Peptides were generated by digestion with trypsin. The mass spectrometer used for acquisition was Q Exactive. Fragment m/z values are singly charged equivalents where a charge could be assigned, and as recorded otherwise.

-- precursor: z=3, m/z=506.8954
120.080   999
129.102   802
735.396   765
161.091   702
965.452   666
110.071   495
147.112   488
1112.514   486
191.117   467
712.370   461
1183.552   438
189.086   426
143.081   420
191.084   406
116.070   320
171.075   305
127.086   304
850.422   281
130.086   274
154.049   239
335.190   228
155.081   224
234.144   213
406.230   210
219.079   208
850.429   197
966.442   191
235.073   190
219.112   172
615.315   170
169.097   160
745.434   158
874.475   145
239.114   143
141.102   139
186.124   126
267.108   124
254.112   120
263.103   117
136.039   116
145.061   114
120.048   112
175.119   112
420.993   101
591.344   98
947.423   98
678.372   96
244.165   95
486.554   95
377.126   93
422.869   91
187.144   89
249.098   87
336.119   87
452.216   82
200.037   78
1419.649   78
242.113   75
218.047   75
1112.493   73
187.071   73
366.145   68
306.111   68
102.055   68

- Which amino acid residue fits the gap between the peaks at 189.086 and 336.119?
  Difference 147.033, in line with methionine (M) with oxidation (residue mass 147.035).

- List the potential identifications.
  {"TSM[+15.9949]AFDDGSK[+57.0215]ATSK": "90%"}

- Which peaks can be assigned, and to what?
  120.080,imm(F)
129.102,y1-H2O+
130.086,y1-NH3+
145.061,int(GS)
147.112,y1+
161.091,a2+
171.075,b2-H2O+
189.086,b2+
191.084,int(M[+15.9949]A-CO)
191.117,int(AF-CO)
219.079,int(M[+15.9949]A)
219.112,int(AF)
234.144,y2+
235.073,int(SM[+15.9949])
263.103,int(FD)
306.111,int(SM[+15.9949]A)
335.190,y3+
336.119,b3+
366.145,int(M[+15.9949]AF)
406.230,y4+
591.344,y5+
678.372,y6+
735.396,y7+
850.429,y8+
965.452,y9+
1112.514,y10+
1183.552,y11+